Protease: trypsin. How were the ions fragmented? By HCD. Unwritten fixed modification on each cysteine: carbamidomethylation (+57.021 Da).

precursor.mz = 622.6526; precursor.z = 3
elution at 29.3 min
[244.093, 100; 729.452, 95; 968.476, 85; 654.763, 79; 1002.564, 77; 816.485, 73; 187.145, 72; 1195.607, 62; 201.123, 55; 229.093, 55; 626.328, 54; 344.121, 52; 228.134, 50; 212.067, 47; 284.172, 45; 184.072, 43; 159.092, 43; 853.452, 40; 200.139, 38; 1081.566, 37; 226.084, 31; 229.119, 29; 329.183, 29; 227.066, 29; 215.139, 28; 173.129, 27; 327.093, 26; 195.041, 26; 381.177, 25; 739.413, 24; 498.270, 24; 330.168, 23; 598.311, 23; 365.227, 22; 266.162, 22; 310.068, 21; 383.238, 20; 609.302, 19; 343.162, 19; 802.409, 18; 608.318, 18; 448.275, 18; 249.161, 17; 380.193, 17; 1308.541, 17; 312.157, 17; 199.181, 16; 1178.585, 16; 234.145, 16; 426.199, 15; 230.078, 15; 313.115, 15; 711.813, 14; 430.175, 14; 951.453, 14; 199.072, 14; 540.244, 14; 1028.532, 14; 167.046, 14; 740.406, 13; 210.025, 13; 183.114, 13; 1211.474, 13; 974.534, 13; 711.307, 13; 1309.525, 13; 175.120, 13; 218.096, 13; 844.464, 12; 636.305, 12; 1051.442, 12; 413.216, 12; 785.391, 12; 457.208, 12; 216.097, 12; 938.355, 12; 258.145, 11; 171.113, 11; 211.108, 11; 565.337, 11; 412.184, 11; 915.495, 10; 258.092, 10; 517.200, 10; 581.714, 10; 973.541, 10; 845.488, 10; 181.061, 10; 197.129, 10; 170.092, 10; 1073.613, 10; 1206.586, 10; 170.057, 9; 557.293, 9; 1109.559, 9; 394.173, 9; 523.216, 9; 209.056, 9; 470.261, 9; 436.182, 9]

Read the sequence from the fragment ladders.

Precursor m/z 622.6526 at 3+ works out to 1864.936 Da neutral mass.

y series (read from the C-terminus; start 19.018, water plus a proton):
y2 284.172: +265.154 = maybe H + K; order not shown
y3 383.238: +99.066 = V
y4 498.270: +115.032 = D
y5 626.328: +128.058 = Q
y6 739.413: +113.085 = L/I
y7 853.452: +114.039 = N
y8 968.476: +115.024 = D
y9 1081.566: +113.090 = L/I
y10 1195.607: +114.041 = N
Delta mass, final y ion to intact peptide (MH+): 670.34 = a gap (residues unknown)

Beginning at a proton (1.007), read the b ions from the N-terminus:
b2 229.093: +228.086 = maybe M + P, or N + N; order not shown
b3 344.121: +115.028 = D
b4 457.208: +113.087 = L/I
b(n) 785.391: +328.183 = a gap (residues unknown)

From b 457.208, y 1195.607 and the neutral mass: 214.14 = maybe L/I + T; order not shown

Putting the steps together: <228.086>DL<214.14>NLDNLQDV<265.154>. This is not a full sequence. Read L as L or I.

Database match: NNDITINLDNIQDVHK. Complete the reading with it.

- NN: calculated 228.086, observed 228.086
- TI: calculated 214.132, observed 214.14
- HK: calculated 265.154, observed 265.154
Peptide mass: 1864.928 Da (calculated).

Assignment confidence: 99%
Annotation: 212.067 -> b2-NH3, 229.093 -> b2, 266.162 -> y2-H2O, 284.172 -> y2, 312.157 -> int(DIT-H2O), 327.093 -> b3-NH3, 329.183 -> int(TIN), 330.168 -> int(DIT), 343.162 -> int(NDI), 344.121 -> b3, 365.227 -> y3-H2O, 383.238 -> y3, 457.208 -> b4, 498.270 -> y4, 540.244 -> b5-H2O, 598.311 -> y10^2, 608.318 -> y5-H2O, 609.302 -> y5-NH3, 626.328 -> y5, 739.413 -> y6, 785.391 -> b7, 853.452 -> y7, 951.453 -> y8-NH3, 968.476 -> y8, 1081.566 -> y9, 1178.585 -> y10-NH3, 1195.607 -> y10
Another precursor seems to contribute: DQWSPALTISK (2+), giving 234.145 -> y2, 244.093 -> b2, 430.175 -> b3, 448.275 -> y4, 729.452 -> y7, 816.485 -> y8, 1002.564 -> y9